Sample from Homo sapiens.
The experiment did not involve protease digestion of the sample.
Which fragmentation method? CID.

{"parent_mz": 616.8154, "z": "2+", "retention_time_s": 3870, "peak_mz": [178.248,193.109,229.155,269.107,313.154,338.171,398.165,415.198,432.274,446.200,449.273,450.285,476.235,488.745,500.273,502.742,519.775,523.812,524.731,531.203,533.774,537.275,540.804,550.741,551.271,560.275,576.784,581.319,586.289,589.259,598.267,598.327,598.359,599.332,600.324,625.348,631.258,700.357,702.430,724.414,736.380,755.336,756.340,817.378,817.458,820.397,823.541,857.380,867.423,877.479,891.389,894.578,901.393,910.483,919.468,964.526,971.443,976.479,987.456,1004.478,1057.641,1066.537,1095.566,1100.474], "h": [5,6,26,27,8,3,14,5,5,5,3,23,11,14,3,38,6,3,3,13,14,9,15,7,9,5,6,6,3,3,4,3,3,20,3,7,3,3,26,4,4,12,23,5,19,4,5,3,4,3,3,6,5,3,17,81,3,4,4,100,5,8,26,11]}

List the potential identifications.
HMFDGRFIPL (99%)

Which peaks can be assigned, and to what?
y_2 (229.155) | y_6 (702.430) | y_7 (817.458) | y_8 (964.526) | y_9 (1095.566) | b_2 (269.107) | b_4 (531.203) | b_7 (891.389) | b_7++ (446.200) | b_8 (1004.478) | b_8++ (502.742) | b_9++ (551.271) | b_3-H2O (398.165) | b_8-NH3 (987.456) | a_8 (976.479)